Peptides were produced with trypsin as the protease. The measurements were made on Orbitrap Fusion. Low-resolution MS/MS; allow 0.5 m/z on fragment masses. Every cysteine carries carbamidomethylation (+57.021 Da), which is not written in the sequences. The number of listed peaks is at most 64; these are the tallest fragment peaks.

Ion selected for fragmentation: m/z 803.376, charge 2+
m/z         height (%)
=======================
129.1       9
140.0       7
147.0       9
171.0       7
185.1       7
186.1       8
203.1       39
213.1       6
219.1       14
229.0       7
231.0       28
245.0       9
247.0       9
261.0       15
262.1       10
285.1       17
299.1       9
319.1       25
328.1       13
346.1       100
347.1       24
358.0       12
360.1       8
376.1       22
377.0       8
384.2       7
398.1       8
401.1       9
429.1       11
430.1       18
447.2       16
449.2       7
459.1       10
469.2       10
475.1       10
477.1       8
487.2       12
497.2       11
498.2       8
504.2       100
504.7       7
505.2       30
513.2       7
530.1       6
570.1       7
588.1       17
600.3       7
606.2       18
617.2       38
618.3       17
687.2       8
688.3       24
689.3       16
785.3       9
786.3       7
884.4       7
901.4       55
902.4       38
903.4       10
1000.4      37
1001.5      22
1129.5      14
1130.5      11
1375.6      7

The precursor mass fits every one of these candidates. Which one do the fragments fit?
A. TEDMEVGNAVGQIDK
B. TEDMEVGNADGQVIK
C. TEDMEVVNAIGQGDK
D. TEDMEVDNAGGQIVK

C, namely TEDMEVVNAIGQGDK. The matched b and y ions number 11 for A, 11 for B, 15 for C and 12 for D.

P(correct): 0.99
Peak identities:
129.1	y1-H2O
147.0	y1
203.1	a2
213.1	b2-H2O
231.0	b2
245.0	y2-NH3
262.1	y2
319.1	y3
328.1	b3-H2O
346.1	b3
429.1	y4-H2O
430.1	y4-NH3
447.2	y4
449.2	a4
459.1	b4-H2O
477.1	b4
487.2	y5-NH3
504.2	y5
588.1	b5-H2O
600.3	y6-NH3
606.2	b5
617.2	y6
618.3	y6 isotope
687.2	b6-H2O
688.3	y7 or y13++
785.3	y8-NH3
884.4	y9-NH3
901.4	y9
902.4	y9 isotope
1000.4	y10
1001.5	y10 isotope
1129.5	y11
1130.5	y11 isotope
1375.6	y13